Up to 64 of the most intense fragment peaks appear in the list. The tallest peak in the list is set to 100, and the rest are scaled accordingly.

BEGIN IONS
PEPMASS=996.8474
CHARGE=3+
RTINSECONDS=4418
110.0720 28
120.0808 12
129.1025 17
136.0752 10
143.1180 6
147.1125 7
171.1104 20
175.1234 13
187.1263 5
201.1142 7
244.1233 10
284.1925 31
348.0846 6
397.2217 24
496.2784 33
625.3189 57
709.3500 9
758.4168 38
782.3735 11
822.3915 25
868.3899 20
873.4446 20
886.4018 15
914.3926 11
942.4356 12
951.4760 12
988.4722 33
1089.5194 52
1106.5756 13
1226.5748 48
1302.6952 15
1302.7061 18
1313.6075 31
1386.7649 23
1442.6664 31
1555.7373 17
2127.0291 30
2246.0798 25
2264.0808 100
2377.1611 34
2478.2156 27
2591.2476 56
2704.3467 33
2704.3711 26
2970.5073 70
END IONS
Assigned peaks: 758.4168 [y7] | 873.4446 [y8] | 988.4722 [y9] | 1089.5194 [y10] | 1226.5748 [y11] | 1313.6075 [y12] | 1442.6664 [y13] | 1555.7373 [y14] | 2127.0291 [y19] | 2264.0808 [y20] | 2377.1611 [y21] | 2478.2156 [y22] | 171.1104 [b2] | 284.1925 [b3] | 1106.5756 [b10] | 2246.0798 [y20-H2O] | 1302.7061 [b12-H2O] | 143.1180 [a2] | 110.0720 [H immonium]
Ranked matches:
1) VAILNTIHDEITLIESHTDDGINEAVR | 0.99
Mods: none; Molecular formula: C128H210N36O46; Share of listed intensity explained: 53%; Bond coverage: 15 of 26; Measured neutral mass: 2987.520 Da; Order taken from the database: V1-A2, L4-N5, D9-E10, I11-L13, G21-R27

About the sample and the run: Proteins were cut into peptides with trypsin.